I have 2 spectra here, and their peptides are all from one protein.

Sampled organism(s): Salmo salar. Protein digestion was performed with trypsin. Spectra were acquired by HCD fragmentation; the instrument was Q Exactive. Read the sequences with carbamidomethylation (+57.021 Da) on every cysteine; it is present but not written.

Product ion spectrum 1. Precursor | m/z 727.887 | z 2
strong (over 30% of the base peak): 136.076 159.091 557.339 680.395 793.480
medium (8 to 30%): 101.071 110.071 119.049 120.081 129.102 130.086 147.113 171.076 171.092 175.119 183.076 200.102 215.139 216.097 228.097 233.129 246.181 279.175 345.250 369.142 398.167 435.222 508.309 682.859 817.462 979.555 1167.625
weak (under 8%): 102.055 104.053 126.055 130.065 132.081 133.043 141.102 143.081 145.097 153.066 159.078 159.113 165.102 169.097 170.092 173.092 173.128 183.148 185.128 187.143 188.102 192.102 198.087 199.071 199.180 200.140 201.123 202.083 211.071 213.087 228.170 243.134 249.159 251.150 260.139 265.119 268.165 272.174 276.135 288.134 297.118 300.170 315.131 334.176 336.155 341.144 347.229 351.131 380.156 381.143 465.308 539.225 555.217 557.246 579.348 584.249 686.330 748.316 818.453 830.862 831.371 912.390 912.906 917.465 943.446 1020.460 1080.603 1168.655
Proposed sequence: EGTSTWITAYVVK
Match confidence: good
Fragment annotation:
102.055,a1+
129.102,y1-H2O+
130.086,y1-NH3+
136.076,imm Y
147.113,y1+
159.078,a2+
159.091,imm W
228.170,y2-H2O+
246.181,y2+
334.176,int(AYV)
336.155,int(TAY)
345.250,y3+
435.222,int(TAYV)
508.309,y4+
579.348,y5+
680.395,y6+
793.480,y7+
979.555,y8+
1080.603,y9+
1167.625,y10+

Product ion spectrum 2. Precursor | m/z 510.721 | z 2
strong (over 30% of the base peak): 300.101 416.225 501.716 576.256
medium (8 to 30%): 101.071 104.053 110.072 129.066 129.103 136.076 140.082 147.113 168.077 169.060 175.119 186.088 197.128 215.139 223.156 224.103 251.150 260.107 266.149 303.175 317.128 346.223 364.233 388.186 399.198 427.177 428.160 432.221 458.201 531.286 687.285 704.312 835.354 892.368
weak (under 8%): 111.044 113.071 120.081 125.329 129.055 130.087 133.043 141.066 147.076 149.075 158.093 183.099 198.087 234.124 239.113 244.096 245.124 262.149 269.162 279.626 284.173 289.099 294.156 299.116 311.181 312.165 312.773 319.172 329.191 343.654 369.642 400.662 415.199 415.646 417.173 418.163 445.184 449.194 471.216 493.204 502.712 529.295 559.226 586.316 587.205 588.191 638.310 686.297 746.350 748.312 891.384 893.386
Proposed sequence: QGMQCPGRS
Match confidence: firm
Fragment annotation:
101.071,a1+
104.053,imm M
133.043,imm C(cam)
158.093,a2+
168.077,b2-H2O+
169.060,b2-NH3+
186.088,b2+
245.124,y2-NH3+
260.107,int(MQ)
262.149,y2+
279.626,y5-H2O++
299.116,b3-H2O+
300.101,b3-NH3+
311.181,int(PGR)
317.128,b3+
319.172,y3+
343.654,y6-H2O++
399.198,y4-NH3+
416.225,y4+
427.177,b4-H2O+
428.160,b4-NH3+
445.184,b4+
449.194,b8-H2O++
458.201,b8++
471.216,int(CPGR)
501.716,p-H2O++
559.226,y5-NH3+
576.256,y5+
587.205,b5-H2O+
588.191,b5-NH3+
686.297,y6-H2O+
687.285,y6-NH3+
704.312,y6+
835.354,y7+
892.368,y8+

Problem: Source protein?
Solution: Venom factor isoform X1 (LOC106592053, A0ABM3DZ83).